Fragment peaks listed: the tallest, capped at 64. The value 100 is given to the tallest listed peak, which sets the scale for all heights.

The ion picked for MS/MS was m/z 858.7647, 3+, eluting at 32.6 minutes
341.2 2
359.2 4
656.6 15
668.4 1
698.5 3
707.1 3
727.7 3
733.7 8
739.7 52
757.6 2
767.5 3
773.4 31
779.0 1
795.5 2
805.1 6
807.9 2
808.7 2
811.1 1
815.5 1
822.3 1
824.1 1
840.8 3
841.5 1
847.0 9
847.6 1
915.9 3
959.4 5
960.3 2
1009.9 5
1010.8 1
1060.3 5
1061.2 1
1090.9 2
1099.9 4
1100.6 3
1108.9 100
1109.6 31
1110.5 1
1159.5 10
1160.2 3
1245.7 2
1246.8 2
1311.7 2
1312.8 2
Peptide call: SGLTPTTSNTTTTPPGSASFGNPRPK
Match probability: 0.90
Modified residues: none
Molecular formula: C109H176N32O40
Mass error: +0.0 ppm
Intensity explained: 69%
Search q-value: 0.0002
Observed mass: 2573.272 Da
Labelled peaks:
* 359.2 = b_4
* 656.6 = y_13(2+)
* 739.7 = y_22(3+)
* 757.6 = y_15(2+)
* 773.4 = y_23(3+)
* 915.9 = y_18(2+)
* 959.4 = y_19(2+)
* 1009.9 = y_20(2+)
* 1060.3 = y_21(2+)
* 1100.6 = y_11-NH3
* 1108.9 = y_22(2+)
* 1159.5 = y_23(2+)

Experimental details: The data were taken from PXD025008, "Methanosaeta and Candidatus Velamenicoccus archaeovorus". Experimental condition: run type: fraction series; organism: Methanosaeta and Candidatus Velamenicoccus archaeovorus (enrichment culture); material: cells; medium: methanogenic medium with limonene as carbon source; extract: 10 000 S pellet (10kS cells); fraction: gel slice 04. Enzyme: trypsin. Spectra from LTQ Orbitrap Velos, fragmentation method CID. Expect fragment mass errors of up to 0.5 m/z.